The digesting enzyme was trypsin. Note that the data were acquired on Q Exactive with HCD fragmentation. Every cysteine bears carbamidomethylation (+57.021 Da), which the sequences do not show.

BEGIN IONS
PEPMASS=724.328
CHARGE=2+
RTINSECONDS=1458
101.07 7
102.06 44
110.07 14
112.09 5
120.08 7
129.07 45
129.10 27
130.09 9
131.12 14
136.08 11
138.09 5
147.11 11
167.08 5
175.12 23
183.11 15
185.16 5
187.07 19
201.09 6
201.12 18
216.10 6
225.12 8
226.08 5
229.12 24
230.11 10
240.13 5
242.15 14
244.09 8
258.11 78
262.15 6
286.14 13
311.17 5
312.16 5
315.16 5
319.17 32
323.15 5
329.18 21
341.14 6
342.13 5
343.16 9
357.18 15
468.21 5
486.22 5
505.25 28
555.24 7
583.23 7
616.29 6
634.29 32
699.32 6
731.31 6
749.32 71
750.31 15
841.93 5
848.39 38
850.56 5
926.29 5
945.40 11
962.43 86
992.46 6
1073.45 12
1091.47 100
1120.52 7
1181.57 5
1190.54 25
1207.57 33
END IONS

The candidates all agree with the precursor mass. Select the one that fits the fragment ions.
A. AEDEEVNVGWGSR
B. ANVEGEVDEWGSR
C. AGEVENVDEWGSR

C - AGEVENVDEWGSR. Matched b and y ions: 5 for A, 7 for B and 14 for C.

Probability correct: 99%
Annotation: 101.07 a2, 102.06 immonium E, 112.09 immonium R-17, 129.07 b2, 175.12 y1, 187.07 internal-GE, 201.12 internal-EV-28, 216.10 internal-EN-28, 226.08 internal-EN-18, 229.12 internal-EV, 230.11 a3, 244.09 internal-EN, 258.11 b3, 262.15 y2, 286.14 internal-GEV, 319.17 y3, 329.18 a4, 343.16 internal-VEN, 357.18 b4, 468.21 b5-18, 486.22 b5, 505.25 y4, 583.23 b6-17, 616.29 y5-18, 634.29 y5, 731.31 y6-18, 749.32 y6, 848.39 y7, 945.40 y8-17, 962.43 y8, 1073.45 y9-18, 1091.47 y9, 1190.54 y10